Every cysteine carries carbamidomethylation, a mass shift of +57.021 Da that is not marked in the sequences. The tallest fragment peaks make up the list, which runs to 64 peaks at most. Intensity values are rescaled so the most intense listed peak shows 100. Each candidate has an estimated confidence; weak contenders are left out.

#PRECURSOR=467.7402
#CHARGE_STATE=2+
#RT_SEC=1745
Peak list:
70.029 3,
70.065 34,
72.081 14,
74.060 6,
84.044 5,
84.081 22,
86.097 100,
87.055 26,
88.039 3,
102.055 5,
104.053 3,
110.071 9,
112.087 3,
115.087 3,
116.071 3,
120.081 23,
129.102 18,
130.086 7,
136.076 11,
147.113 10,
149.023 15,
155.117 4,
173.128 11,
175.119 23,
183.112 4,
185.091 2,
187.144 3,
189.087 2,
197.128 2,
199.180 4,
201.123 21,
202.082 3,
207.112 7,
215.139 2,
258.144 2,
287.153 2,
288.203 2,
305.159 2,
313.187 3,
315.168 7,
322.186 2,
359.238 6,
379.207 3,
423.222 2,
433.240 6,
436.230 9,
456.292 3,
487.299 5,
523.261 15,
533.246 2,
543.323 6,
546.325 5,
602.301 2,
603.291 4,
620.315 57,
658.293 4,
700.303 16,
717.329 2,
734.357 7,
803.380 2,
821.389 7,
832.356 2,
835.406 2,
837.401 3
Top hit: LSNPSGGFR - almost certain
Precursor error: -1.0 ppm | Neutral mass: 933.466 Da | Residues whose order the peaks leave open: none
Fragment annotation: imm. P at 70.065, imm. L/I at 86.097, imm. N at 87.055, imm. R-17 at 112.087, imm. F at 120.081, a2 at 173.128, y1 at 175.119, b2-18 at 183.112, int PS at 185.091, b2 at 201.123, int SN at 202.082, y2-17 at 305.159, b3 at 315.168, y2 at 322.186, y3 at 379.207, y4 at 436.230, y5 at 523.261, y6-18 at 602.301, y6-17 at 603.291, y6 at 620.315, y7-17 at 717.329, y7 at 734.357, y8-18 at 803.380, y8 at 821.389

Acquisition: Material from Schistosoma mansoni was analysed. The sample: material: male head; time: adult, 45 days after mouse infection; sex: male. Protein cleavage by trypsin.